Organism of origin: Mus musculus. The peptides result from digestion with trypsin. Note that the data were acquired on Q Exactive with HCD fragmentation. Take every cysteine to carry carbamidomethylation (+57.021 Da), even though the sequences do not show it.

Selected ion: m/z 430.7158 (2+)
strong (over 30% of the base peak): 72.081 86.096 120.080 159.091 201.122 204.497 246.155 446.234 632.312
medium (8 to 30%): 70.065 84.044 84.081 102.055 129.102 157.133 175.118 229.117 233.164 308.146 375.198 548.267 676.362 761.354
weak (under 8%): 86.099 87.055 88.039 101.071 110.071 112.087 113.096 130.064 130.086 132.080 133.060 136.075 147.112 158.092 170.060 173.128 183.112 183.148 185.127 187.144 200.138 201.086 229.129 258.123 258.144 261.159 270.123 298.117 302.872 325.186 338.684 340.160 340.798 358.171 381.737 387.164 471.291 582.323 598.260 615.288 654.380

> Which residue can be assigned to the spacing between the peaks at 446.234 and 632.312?
Gap of 186.078 observed, consistent with residue mass 186.079 for tryptophan (W).

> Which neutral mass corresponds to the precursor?
M = (m/z − 1.00728) × 2 = 859.417 Da.

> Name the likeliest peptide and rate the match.
VEWAEAR, 99%

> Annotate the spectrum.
[(72.081, "immonium V"), (84.044, "immonium E-H2O"), (102.055, "immonium E"), (112.087, "immonium R-NH3"), (158.092, "y1-NH3"), (159.091, "immonium W"), (175.118, "y1"), (201.086, "int(AE)"), (201.122, "a2"), (229.117, "b2"), (229.129, "y2-NH3"), (246.155, "y2"), (258.123, "int(WA)"), (308.146, "y5-NH3(2+)"), (358.171, "y3-NH3"), (375.198, "y3"), (387.164, "int(EWA)"), (446.234, "y4"), (632.312, "y5"), (761.354, "y6")]

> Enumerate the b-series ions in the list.
b2.

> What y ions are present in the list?
y1, y2, y3, y4, y5 and y6.

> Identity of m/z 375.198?
m/z 375.198 is assigned as y3, that is, the last 3 residues (EAR), charge 1+.